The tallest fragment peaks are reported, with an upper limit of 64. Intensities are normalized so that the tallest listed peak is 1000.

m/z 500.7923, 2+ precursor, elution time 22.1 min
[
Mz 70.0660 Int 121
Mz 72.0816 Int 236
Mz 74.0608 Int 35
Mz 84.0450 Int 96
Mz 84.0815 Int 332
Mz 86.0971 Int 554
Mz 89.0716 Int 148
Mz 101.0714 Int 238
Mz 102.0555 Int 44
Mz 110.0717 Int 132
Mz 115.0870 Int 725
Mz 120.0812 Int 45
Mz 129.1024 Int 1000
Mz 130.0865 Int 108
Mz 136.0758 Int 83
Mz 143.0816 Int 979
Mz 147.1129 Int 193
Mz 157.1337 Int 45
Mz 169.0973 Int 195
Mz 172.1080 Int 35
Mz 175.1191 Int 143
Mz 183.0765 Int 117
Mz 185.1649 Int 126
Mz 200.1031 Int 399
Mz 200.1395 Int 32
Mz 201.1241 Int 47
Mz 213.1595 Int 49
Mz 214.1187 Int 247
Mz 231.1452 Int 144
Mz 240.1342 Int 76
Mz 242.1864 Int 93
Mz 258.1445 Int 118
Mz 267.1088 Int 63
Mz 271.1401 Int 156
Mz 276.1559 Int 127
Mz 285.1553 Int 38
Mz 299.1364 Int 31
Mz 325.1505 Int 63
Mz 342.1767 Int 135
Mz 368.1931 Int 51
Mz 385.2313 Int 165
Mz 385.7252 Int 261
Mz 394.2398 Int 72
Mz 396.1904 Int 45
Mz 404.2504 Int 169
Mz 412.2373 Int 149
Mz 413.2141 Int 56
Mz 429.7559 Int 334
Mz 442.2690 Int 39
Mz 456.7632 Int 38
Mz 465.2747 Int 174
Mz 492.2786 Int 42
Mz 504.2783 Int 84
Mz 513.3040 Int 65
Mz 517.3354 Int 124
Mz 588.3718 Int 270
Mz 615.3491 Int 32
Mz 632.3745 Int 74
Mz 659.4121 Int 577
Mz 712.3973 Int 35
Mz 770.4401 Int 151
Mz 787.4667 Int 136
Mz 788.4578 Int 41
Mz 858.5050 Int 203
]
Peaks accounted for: 84.05: immonium E-H2O; 84.08: immonium K-NH3; 86.10: immonium L/I; 101.07: immonium Q; 102.06: immonium E; 115.09: a2; 129.10: y1-H2O; 130.09: y1-NH3; 143.08: b2; 147.11: y1; 172.11: int(AQ-CO); 200.10: int(AQ); 214.12: b3; 242.19: int(LK); 258.14: y2-H2O; 271.14: int(AAQ); 276.16: y2; 325.15: b4-NH3; 342.18: b4; 385.23: y7-H2O²⁺; 385.73: y7-NH3²⁺; 394.24: y7²⁺; 396.19: b5-NH3; 404.25: y3; 413.21: b5; 429.76: y8²⁺; 442.27: int(ALKE); 456.76: y9-NH3²⁺; 465.27: y9²⁺; 492.28: precursor-NH3²⁺; 517.34: y4; 588.37: y5; 659.41: y6; 770.44: y7-NH3; 787.47: y7; 858.51: y8
Possible peptides:
  AAAQAALKEK, confident
Modifications: none | Theoretical neutral mass: 999.5713 Da | Precursor error: -1.2 ppm | Bond coverage: 9 of 9 | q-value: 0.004 | Neutral mass: 999.570 Da | Peptide ends: one end was not made by the enzyme | Order taken from the database: none

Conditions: Organism of origin: Moorella thermoacetica ATCC 39073. Recorded for this sample: strain: ATCC 39073; material: spores; treatment: sporulation at 55 °C; medium: meat liver agar; extract: total spore protein extract. Proteins were cut into peptides with trypsin. Precursors were fragmented using HCD; instrument: Exactive Plus.